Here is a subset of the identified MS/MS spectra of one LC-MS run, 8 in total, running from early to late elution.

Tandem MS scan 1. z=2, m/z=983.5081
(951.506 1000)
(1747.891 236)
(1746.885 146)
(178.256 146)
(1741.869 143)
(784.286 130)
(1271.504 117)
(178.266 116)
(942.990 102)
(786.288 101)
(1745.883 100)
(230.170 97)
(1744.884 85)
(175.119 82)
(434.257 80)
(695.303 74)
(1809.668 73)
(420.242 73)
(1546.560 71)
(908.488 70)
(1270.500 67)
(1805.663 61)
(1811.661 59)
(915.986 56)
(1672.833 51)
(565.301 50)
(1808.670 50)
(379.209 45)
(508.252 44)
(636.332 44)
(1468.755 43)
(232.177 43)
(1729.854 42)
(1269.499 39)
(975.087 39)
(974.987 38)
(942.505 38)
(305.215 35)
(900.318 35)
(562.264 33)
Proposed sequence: [+304.2071]-EMANM[+15.9949]K[+304.2071]EEFGR
Certainty: 90%
Not ruled out: none
Monoisotopic mass: 1964.9945 Da | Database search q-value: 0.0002 | Measured neutral mass: 1965.002 Da
Peak identities:
- y1, 175.119
- whole tag, 305.215
- y3, 379.209
- b1, 434.257
- y4, 508.252
- b2, 565.301
- b3, 636.332
- precursor-64(2+), 951.506
- precursor-17(2+), 974.987
- y10-64, 1468.755

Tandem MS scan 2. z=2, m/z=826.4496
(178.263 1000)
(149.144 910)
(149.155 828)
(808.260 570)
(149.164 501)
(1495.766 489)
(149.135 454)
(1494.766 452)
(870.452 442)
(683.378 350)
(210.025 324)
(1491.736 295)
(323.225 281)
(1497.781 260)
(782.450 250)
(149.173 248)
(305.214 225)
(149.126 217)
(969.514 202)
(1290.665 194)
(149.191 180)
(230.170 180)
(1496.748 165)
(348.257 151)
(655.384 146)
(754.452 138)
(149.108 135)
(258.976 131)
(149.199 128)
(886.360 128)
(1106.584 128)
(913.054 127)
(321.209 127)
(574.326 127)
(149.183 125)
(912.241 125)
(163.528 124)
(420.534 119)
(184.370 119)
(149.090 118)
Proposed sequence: [+304.2071]-GPSHVPSVSPPMR
Certainty: 90%
Not ruled out: none
Monoisotopic mass: 1650.8837 Da | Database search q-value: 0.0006 | Measured neutral mass: 1650.885 Da
Peak identities:
- whole tag, 305.214
- a4, 655.384
- b4, 683.378
- a5, 754.452
- b5, 782.450
- y8, 870.452
- y9, 969.514
- y10, 1106.584
- y12, 1290.665

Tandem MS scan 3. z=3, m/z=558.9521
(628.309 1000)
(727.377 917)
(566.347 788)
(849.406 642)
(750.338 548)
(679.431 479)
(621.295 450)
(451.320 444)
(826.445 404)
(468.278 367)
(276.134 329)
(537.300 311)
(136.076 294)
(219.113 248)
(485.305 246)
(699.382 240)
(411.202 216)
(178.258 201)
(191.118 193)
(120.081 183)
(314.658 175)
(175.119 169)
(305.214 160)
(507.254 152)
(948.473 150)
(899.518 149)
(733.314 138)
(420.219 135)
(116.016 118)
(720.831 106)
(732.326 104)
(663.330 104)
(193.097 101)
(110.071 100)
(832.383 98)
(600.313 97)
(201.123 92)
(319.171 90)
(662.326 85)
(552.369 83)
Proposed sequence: [+304.2071]-YC[+57.0215]VVVENSTGSR
Certainty: 99%
Not ruled out: none
Monoisotopic mass: 1673.8368 Da | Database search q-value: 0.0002 | Measured neutral mass: 1673.834 Da
Peak identities:
- Y immonium, 136.076
- y1, 175.119
- whole tag, 305.214
- y3, 319.171
- y4, 420.219
- b1, 468.278
- y5, 507.254
- a2, 600.313
- y6, 621.295
- b2, 628.309
- a3, 699.382
- b3, 727.377
- y7-18, 732.326
- y7-17, 733.314
- y7, 750.338
- b4, 826.445
- y8-17, 832.383
- y8, 849.406
- y9, 948.473

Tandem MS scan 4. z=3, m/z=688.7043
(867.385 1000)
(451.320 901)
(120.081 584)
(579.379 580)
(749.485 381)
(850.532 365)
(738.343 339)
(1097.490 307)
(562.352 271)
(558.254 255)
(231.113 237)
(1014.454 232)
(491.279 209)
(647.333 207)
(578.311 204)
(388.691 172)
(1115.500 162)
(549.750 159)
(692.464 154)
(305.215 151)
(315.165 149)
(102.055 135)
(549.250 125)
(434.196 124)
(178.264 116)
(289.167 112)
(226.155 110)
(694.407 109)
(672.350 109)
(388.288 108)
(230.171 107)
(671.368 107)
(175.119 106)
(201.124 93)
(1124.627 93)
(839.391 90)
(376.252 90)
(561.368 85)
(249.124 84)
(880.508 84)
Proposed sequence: [+304.2071]-ADSC[+57.0215]EFTVTGLQK[+304.2071]
Certainty: 99%
Not ruled out: none
Monoisotopic mass: 2063.0854 Da | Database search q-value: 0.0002 | Measured neutral mass: 2063.091 Da
Peak identities:
- E immonium, 102.055
- F immonium, 120.081
- internal TV, 201.124
- internal FT-18, 231.113
- internal FT, 249.124
- whole tag, 305.215
- b1, 376.252
- y1, 451.320
- b2, 491.279
- y2-18, 561.368
- y2-17, 562.352
- b3, 578.311
- y2, 579.379
- y3, 692.464
- b4, 738.343
- y4, 749.485
- a5, 839.391
- y5, 850.532
- b5, 867.385
- b6, 1014.454
- b7-18, 1097.490
- b7, 1115.500

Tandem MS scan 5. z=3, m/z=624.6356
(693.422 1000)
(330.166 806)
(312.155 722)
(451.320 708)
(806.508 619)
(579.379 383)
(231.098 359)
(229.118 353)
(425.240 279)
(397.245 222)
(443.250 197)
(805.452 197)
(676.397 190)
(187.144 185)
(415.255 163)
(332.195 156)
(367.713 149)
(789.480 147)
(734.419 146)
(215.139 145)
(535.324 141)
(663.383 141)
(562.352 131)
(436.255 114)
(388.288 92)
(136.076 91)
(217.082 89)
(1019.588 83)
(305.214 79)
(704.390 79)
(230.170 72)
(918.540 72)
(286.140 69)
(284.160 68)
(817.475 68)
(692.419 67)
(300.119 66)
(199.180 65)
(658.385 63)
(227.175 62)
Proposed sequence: [+304.2071]-MVQAALTPDSC[+57.0215]YPD
Certainty: 99%
Not ruled out: none
Monoisotopic mass: 1870.8766 Da | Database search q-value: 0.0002 | Measured neutral mass: 1870.885 Da
Peak identities:
- Y immonium, 136.076
- y2, 231.098
- whole tag, 305.214
- b1, 436.255
- b2, 535.324
- b3, 663.383
- b4, 734.419
- b5, 805.452
- b6, 918.540
- b7, 1019.588

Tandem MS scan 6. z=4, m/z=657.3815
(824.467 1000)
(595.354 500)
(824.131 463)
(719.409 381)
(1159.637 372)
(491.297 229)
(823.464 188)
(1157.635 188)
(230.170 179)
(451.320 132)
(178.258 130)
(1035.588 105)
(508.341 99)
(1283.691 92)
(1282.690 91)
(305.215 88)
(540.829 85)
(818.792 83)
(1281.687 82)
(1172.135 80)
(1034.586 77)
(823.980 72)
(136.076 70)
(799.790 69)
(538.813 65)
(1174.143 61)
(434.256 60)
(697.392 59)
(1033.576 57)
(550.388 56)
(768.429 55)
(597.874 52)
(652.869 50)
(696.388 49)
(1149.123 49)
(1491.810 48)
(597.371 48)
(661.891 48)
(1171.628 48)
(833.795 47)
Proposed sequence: [+304.2071]-EK[+304.2071]DVLEDIPRWEGK[+304.2071]
Certainty: 99%
Not ruled out: none
Monoisotopic mass: 2625.4948 Da | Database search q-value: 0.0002 | Measured neutral mass: 2625.497 Da
Peak identities:
- whole tag, 305.215
- b1, 434.256
- y1, 451.320
- b3(2+), 491.297
- y2, 508.341
- y6(2+), 538.813
- b4(2+), 540.829
- y7(2+), 595.354
- b5(2+), 597.371
- b5(2+) 13C, 597.874
- y8(2+), 652.869
- b6(2+), 661.891
- b7(2+), 719.409
- y4, 823.464

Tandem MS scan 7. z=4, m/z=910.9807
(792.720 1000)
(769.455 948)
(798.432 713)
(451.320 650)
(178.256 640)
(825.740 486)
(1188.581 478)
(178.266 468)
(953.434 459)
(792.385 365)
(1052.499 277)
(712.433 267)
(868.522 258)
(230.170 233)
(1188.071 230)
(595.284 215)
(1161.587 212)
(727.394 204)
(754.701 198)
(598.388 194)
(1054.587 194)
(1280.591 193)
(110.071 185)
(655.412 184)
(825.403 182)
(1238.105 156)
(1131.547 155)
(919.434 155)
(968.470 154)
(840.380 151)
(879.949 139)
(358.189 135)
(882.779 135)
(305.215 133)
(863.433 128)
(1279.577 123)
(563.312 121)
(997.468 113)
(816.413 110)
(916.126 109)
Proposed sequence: [+304.2071]-GSNTC[+57.0215]EVHFENTRVPVENVLGEVGGGFK[+304.2071]
Certainty: 90%
Not ruled out: none
Monoisotopic mass: 3639.8601 Da | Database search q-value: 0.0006 | Measured neutral mass: 3639.894 Da
Peak identities:
- H immonium, 110.071
- whole tag, 305.215
- y1, 451.320
- b3, 563.312
- b8(2+), 595.284
- y2, 598.388
- y3, 655.412
- y4, 712.433
- y5, 769.455
- b18(3+), 792.385
- b18(3+) 13C, 792.720
- b19(3+), 825.403
- b19(3+) 13C, 825.740
- y6, 868.522
- b6, 953.434
- b14(2+), 968.470
- b7, 1052.499
- y8, 1054.587
- b18(2+), 1188.071
- b18(2+) 13C, 1188.581

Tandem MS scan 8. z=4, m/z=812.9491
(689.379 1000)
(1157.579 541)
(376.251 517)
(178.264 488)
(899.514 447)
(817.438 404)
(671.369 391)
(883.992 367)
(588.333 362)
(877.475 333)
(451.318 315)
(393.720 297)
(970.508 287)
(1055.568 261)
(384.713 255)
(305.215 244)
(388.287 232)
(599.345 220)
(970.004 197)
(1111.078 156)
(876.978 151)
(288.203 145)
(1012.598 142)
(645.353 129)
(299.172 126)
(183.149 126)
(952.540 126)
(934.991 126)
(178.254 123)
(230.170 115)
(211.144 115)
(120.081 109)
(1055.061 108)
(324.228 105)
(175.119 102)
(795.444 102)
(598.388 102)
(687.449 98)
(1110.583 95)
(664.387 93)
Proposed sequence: [+304.2071]-APDTPLLQGIADYK[+304.2071]PQDGETIELR
Certainty: 99%
Not ruled out: none
Monoisotopic mass: 3247.7586 Da | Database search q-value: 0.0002 | Measured neutral mass: 3247.767 Da
Peak identities:
- y1, 175.119
- internal PL-28, 183.149
- internal PL, 211.144
- y2, 288.203
- internal LQG, 299.172
- whole tag, 305.215
- internal PLL, 324.228
- b1, 376.251
- b3, 588.333
- b4-18, 671.369
- b4, 689.379
- y11(2+), 795.444
- y7, 817.438
- y12(2+), 876.978
- b6, 899.514
- y14(2+), 970.004
- y14(2+) 13C, 970.508
- b7, 1012.598
- y16(2+), 1055.061
- y16(2+) 13C, 1055.568
- y17-17(2+), 1110.583
- y17-17(2+) 13C, 1111.078
- y10, 1157.579

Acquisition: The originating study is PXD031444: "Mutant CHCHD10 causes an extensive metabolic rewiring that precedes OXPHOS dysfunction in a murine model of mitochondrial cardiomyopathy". The biological source of the sample is Mus musculus. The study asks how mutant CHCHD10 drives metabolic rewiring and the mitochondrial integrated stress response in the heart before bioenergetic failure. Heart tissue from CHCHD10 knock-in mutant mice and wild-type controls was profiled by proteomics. Conditions of this sample: material: heart. The enzyme used for digestion was trypsin. Instrument and fragmentation method: Orbitrap Fusion Lumos, HCD.